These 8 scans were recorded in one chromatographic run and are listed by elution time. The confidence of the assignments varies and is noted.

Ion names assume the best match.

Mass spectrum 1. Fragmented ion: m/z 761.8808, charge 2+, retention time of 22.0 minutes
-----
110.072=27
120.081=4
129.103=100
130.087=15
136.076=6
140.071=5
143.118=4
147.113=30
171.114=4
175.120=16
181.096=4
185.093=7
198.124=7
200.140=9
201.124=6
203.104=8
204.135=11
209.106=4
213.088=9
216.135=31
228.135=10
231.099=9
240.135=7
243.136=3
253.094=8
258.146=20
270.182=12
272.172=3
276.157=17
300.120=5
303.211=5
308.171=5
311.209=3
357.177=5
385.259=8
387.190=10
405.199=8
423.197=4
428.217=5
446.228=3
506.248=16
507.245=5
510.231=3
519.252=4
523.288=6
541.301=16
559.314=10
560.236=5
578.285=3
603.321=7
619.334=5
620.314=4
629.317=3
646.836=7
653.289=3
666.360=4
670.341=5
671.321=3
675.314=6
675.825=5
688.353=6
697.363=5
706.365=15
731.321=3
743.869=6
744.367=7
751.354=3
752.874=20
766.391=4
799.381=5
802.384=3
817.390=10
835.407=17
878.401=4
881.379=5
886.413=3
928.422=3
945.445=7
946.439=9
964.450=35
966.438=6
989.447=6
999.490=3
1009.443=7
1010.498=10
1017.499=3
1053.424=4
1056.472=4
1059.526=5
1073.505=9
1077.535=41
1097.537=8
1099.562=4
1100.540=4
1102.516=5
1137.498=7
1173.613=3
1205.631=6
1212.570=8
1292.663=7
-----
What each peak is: [(110.072, "immonium H"), (120.081, "immonium F"), (143.118, "a2"), (171.114, "b2"), (175.120, "y1"), (272.172, "y2"), (308.171, "b3"), (385.259, "y3"), (423.197, "b4"), (510.231, "b5"), (629.317, "y5"), (675.314, "y11^2+"), (751.354, "parent-H2O^2+"), (766.391, "y6"), (1010.498, "y8"), (1097.537, "y9"), (1212.570, "y10")]
Likeliest peptide: VAHDSPFHEDLPR selected as M+3 [0.75]

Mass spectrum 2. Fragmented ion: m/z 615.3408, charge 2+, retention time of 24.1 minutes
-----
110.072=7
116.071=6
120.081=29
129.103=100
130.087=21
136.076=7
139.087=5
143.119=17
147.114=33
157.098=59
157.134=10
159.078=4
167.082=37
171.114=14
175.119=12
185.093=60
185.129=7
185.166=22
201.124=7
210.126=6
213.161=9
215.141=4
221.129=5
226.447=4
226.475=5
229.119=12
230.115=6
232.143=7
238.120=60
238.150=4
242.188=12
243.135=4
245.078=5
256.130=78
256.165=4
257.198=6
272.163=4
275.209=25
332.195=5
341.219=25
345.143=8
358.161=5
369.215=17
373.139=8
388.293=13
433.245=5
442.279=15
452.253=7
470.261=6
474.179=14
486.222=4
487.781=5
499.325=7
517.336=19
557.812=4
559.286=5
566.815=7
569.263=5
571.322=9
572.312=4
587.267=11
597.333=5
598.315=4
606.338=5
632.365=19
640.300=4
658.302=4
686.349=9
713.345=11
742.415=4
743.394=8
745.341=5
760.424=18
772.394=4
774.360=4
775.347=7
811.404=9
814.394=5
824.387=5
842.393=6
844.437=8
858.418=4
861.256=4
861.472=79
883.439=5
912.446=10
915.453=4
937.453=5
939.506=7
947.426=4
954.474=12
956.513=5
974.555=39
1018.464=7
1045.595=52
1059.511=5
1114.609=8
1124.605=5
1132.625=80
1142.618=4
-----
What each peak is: [(129.103, "y1-H2O"), (130.087, "y1-NH3"), (147.114, "y1"), (157.098, "a2"), (157.134, "internal-AL-CO"), (159.078, "internal-SA"), (167.082, "b2-H2O"), (185.093, "b2"), (185.129, "internal-AL"), (215.141, "internal-LT"), (230.115, "internal-TQ"), (238.120, "b3-H2O"), (242.188, "internal-LK"), (243.135, "internal-EL"), (245.078, "internal-DE"), (256.130, "b3"), (257.198, "y2-H2O"), (272.163, "internal-SAL"), (275.209, "y2"), (341.219, "a4"), (345.143, "internal-TQD"), (358.161, "internal-DEL"), (369.215, "b4"), (373.139, "internal-QDE"), (388.293, "y3"), (452.253, "b5-H2O"), (470.261, "b5"), (486.222, "internal-QDEL"), (487.781, "y8^2+"), (499.325, "y4-H2O"), (517.336, "y4"), (557.812, "y10-H2O^2+"), (566.815, "y10^2+"), (606.338, "parent-H2O^2+"), (632.365, "y5"), (713.345, "b7"), (742.415, "y6-H2O"), (743.394, "y6-NH3"), (760.424, "y6"), (814.394, "a8"), (824.387, "b8-H2O"), (842.393, "b8"), (844.437, "y7-NH3"), (861.472, "y7"), (974.555, "y8"), (1045.595, "y9"), (1114.609, "y10-H2O"), (1132.625, "y10")]
Likeliest peptide: PSALTQDELKK [0.99]
Mass error: +0.6 ppm
Explained intensity: 72%
Termini: one end was not made by the enzyme
Residues whose order the peaks leave open: none

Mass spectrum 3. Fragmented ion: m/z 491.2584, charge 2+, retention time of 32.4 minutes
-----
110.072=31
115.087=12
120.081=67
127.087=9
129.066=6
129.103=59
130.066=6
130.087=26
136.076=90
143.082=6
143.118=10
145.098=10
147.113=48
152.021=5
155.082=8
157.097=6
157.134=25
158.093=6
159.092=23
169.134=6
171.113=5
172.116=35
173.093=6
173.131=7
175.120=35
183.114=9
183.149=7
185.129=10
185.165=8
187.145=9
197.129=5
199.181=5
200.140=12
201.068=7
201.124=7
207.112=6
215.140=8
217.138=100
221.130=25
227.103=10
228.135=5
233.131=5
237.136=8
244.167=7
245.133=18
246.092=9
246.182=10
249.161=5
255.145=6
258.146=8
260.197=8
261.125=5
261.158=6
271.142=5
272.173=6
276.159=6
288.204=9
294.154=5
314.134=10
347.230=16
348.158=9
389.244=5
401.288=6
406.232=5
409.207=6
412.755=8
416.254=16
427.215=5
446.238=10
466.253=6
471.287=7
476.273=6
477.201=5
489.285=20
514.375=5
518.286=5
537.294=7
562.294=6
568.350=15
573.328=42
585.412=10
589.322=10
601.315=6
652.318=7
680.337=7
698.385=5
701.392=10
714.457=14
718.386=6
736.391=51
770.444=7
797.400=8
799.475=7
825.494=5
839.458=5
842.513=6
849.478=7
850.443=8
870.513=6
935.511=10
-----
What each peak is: [(129.103, "y1-H2O"), (130.087, "y1-NH3"), (136.076, "immonium Y"), (147.113, "y1"), (217.138, "a2"), (245.133, "b2"), (260.197, "y2"), (314.134, "internal-PES"), (347.230, "y3"), (476.273, "y4"), (477.201, "internal-YPES"), (573.328, "y5"), (718.386, "y6-H2O"), (736.391, "y6"), (849.478, "y7")]
Likeliest peptide: MIYPESLK selected as M+1 [0.90]
Explained intensity: 37%
Residues whose order the peaks leave open: none

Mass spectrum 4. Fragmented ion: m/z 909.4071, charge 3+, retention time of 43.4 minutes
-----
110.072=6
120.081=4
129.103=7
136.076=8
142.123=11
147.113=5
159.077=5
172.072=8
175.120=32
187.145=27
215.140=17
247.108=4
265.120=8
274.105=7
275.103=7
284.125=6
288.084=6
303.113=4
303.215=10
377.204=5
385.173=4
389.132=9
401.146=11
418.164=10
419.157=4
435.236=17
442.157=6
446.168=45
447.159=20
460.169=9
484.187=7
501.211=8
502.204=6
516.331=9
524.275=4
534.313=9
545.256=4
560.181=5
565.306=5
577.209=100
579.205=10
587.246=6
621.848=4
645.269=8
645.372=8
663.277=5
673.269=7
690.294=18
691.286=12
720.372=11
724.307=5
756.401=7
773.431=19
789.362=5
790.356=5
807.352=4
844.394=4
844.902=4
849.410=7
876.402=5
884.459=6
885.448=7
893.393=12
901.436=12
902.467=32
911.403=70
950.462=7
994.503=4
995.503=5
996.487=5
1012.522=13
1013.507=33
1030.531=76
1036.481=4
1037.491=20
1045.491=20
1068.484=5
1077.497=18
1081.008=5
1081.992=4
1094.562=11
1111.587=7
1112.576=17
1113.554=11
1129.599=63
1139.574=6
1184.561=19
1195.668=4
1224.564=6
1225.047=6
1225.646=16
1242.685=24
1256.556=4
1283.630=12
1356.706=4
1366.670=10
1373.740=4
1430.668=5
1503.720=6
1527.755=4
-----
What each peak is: [(110.072, "immonium H"), (120.081, "immonium F"), (136.076, "immonium Y"), (175.120, "y1"), (187.145, "a2"), (215.140, "b2"), (435.236, "y3"), (720.372, "y6"), (849.410, "y7"), (950.462, "y8"), (1037.491, "y9"), (1045.491, "y18-CH4SO^2+"), (1068.484, "y18-H2O^2+"), (1077.497, "y18^2+"), (1184.561, "y10"), (1283.630, "y11"), (1366.670, "y12-CH4SO"), (1430.668, "y12"), (1503.720, "y13-CH4SO")]
Likeliest peptide: ITGDDAP[Oxidation]GETWHM[Oxidation]VFSTEGEVPYR [0.50]; ITGDDAPGETW[Oxidation]HM[Oxidation]VFSTEGEVPYR [0.15]
Localization is not certain.

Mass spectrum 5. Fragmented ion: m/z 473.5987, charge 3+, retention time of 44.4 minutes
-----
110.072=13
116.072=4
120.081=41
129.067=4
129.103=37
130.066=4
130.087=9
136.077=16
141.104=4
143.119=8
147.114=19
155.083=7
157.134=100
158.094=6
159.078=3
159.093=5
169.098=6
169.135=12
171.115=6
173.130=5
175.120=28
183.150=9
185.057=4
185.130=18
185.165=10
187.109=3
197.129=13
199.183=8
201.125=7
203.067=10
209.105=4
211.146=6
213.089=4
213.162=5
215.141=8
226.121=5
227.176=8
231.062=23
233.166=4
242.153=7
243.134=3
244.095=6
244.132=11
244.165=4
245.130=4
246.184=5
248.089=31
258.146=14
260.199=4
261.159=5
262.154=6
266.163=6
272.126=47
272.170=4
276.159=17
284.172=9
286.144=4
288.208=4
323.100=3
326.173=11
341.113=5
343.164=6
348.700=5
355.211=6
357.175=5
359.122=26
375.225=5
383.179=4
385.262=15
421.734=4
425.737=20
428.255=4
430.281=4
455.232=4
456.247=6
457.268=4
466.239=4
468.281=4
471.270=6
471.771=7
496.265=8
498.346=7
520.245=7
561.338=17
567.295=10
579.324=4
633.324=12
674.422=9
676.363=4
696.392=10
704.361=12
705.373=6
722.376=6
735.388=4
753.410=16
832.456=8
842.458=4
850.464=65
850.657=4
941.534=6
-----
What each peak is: [(110.072, "immonium H"), (129.103, "y1-H2O"), (130.087, "y1-NH3"), (147.114, "y1"), (157.134, "a2"), (185.130, "b2"), (242.153, "b3"), (266.163, "y2-H2O"), (272.126, "internal-GDV"), (284.172, "y2"), (348.700, "y6^2+"), (355.211, "y3"), (357.175, "b4"), (383.179, "internal-PGPM"), (425.737, "y8^2+"), (428.255, "a5"), (456.247, "b5"), (496.265, "internal-PGPML"), (567.295, "internal-PGPMLA"), (696.392, "y6"), (753.410, "y7"), (850.464, "y8")]
Likeliest peptide: AIGDVIPGPMLAHK [0.99]
Mass error: -0.6 ppm
Explained intensity: 40%
Termini: one end was not made by the enzyme
Residues whose order the peaks leave open: A1-I2, P9-L11

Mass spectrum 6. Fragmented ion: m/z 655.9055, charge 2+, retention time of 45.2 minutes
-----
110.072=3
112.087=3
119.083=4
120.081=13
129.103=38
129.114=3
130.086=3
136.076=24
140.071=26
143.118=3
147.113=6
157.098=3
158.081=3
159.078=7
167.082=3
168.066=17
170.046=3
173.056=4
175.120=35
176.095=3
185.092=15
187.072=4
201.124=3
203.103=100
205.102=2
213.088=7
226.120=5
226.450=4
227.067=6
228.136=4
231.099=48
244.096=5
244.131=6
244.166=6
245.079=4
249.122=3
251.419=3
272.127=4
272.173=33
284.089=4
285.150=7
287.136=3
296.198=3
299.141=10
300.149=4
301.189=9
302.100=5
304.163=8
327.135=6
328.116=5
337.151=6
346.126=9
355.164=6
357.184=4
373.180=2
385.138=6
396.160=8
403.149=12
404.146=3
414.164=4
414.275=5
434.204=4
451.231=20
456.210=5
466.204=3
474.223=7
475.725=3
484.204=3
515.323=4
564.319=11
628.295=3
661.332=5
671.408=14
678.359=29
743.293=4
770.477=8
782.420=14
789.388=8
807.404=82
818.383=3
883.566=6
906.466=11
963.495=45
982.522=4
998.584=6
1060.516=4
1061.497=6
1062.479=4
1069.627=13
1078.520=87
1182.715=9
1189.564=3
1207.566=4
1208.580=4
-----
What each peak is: [(129.103, "y1-H2O"), (130.086, "y1-NH3"), (147.113, "y1"), (244.166, "y2"), (296.198, "b3-NH3"), (301.189, "y3"), (414.275, "y4"), (515.323, "y5"), (671.408, "y7"), (770.477, "y8"), (883.566, "y9"), (998.584, "y10"), (1069.627, "y11"), (1182.715, "y12")]
Likeliest peptide: KLADLVGVTLGPK [0.90]
Mass error: -0.4 ppm
Explained intensity: 13%
Termini: one end was not made by the enzyme
Residues whose order the peaks leave open: G7-V8

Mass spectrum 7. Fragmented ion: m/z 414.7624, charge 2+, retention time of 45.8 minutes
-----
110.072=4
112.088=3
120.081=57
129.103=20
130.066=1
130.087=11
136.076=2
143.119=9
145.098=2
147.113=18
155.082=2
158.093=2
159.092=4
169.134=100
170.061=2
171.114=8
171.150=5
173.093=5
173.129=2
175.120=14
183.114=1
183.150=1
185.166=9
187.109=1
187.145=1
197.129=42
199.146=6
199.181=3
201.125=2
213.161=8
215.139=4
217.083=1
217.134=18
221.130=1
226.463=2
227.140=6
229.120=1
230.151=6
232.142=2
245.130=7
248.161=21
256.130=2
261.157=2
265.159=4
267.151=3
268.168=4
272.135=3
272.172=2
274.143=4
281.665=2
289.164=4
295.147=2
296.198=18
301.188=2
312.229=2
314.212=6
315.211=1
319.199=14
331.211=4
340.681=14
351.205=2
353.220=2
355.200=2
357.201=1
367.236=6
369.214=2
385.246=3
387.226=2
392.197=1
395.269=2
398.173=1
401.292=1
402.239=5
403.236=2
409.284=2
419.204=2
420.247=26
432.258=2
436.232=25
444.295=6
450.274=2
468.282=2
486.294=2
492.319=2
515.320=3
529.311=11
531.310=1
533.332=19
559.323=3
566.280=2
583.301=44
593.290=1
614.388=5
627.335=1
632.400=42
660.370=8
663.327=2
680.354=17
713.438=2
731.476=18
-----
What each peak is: [(129.103, "y1-H2O"), (130.087, "y1-NH3"), (145.098, "internal-TA-CO"), (147.113, "y1"), (155.082, "internal-TA-H2O"), (169.134, "a2"), (171.150, "internal-VV-CO"), (173.093, "internal-TA"), (185.166, "internal-VI-CO"), (187.145, "internal-IT-CO"), (197.129, "b2"), (199.146, "internal-VV"), (213.161, "internal-VI"), (215.139, "internal-IT"), (230.151, "y2-H2O"), (248.161, "y2"), (256.130, "internal-TAT-H2O"), (274.143, "internal-TAT"), (296.198, "b3"), (301.188, "y3-H2O"), (312.229, "internal-VVI"), (319.199, "y3"), (385.246, "internal-VITA"), (387.226, "internal-ITAT"), (402.239, "y4-H2O"), (409.284, "b4"), (420.247, "y4"), (492.319, "b5-H2O"), (515.320, "y5-H2O"), (533.332, "y5"), (614.388, "y6-H2O"), (632.400, "y6"), (731.476, "y7")]
Likeliest peptide: PVVITATK [0.99]
Mass error: -1.7 ppm
Explained intensity: 54%
Termini: one end was not made by the enzyme
Residues whose order the peaks leave open: none

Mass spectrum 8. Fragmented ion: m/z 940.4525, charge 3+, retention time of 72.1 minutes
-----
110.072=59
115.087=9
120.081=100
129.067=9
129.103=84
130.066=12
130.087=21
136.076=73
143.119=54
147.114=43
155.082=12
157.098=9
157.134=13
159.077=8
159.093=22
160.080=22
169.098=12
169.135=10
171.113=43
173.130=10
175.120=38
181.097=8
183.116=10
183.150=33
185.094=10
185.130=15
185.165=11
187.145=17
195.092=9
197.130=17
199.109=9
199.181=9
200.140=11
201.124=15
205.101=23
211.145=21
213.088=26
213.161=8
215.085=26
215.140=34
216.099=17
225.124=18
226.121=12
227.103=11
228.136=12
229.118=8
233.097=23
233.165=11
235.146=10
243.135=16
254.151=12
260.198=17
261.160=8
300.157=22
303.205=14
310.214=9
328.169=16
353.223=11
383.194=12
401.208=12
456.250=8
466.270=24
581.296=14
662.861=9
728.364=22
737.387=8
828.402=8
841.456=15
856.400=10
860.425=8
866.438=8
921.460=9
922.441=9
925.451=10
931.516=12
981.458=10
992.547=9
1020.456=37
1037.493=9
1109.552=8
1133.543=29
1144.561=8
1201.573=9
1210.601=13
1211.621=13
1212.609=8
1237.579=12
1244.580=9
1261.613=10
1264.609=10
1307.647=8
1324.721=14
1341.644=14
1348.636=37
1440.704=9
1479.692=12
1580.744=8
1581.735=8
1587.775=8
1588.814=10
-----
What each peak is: [(120.081, "immonium F"), (129.103, "y1-H2O"), (130.087, "y1-NH3"), (147.114, "y1"), (205.101, "a2"), (215.085, "b2-H2O"), (216.099, "internal-SGA"), (233.097, "b2"), (260.198, "y2"), (300.157, "internal-LAD"), (328.169, "b3-H2O"), (401.208, "internal-TLAD"), (737.387, "y7"), (866.438, "y8"), (981.458, "y9"), (1037.493, "y18^2+"), (1109.552, "y10"), (1210.601, "y11"), (1237.579, "y22^2+"), (1341.644, "y12"), (1440.704, "y13"), (1587.775, "y14")]
Likeliest peptide: MTLADDVN[Deamidated]LEEFVMTKDEFSGADIK [0.70]; MTLADDVNLEEFVMTKDEFSGADIK selected as M+1 [0.20]
The 1 Da shift has two readings: isotope or deamidation.

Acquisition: The digestion used trypsin. MS/MS fragmentation: HCD.